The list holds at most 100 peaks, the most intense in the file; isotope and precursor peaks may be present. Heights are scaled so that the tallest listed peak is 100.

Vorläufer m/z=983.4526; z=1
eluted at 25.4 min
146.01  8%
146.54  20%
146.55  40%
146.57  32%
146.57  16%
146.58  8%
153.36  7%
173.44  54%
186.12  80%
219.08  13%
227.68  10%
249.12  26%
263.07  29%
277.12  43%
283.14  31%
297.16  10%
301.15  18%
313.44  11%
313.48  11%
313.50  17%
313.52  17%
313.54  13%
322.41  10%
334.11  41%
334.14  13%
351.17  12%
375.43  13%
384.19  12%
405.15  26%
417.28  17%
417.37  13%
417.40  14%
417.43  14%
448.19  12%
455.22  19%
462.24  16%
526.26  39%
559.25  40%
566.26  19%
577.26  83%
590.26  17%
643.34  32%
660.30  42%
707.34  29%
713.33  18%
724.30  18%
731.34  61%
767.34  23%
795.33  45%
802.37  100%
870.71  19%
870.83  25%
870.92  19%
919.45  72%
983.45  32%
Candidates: {"FEGKDM[Oxidation]AAV": 0.99}
Mods: oxidation on M6 | Chemical formula: C42H66N10O15S | Precursor error: +2.4 ppm | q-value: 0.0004
Fragment ions:
249.12: a2
277.12: b2
301.15: int. GKD
334.11: int. DM[Oxidation]A
334.14: b3
405.15: int. DM[Oxidation]AA
448.19: int. GKDM[Oxidation]
462.24: b4
559.25: b5-18
577.26: b5
643.34: y7-64
660.30: b6-64
707.34: y7
724.30: b6
731.34: b7-64
767.34: a7
795.33: b7
802.37: b8-64
919.45: precursor-64
983.45: precursor

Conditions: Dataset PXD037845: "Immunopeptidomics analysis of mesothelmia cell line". Sample source (organism): Homo sapiens. A protease was not used on the sample before the peptides were measured. Mass spectrometer: Orbitrap Fusion.